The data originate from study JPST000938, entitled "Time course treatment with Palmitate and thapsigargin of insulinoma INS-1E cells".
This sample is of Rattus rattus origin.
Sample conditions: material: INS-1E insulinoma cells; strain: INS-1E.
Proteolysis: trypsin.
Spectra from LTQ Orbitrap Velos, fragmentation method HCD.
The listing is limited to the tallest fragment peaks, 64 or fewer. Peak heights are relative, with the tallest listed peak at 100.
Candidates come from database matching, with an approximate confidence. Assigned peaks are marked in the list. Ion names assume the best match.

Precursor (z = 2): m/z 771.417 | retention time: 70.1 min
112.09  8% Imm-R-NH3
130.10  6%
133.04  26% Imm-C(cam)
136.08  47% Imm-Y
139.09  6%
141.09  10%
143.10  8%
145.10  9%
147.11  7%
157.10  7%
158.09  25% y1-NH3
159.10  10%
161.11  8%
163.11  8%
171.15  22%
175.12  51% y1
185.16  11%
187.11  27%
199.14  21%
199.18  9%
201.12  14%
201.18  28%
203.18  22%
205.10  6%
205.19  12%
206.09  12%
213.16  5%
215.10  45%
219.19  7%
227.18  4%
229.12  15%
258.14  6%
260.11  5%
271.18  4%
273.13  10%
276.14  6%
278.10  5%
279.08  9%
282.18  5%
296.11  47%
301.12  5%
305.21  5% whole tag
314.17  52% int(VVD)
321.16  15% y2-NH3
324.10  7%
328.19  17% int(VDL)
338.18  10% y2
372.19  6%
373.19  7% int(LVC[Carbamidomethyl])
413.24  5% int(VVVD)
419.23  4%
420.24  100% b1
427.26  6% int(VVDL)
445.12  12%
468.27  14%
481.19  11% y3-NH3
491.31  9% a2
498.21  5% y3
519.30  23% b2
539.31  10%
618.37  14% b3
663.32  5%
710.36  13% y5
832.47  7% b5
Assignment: [iTRAQ8plex]-DVVVDLVC[Carbamidomethyl]YR
Match probability: 99%
Modified residues: an iTRAQ 8-plex tag on the N-terminus and carbamidomethylation on C8
Explained intensity: 48%
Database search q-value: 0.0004
Neutral mass: 1540.819 Da
Order not shown by the fragments: V4-D5, L6-V7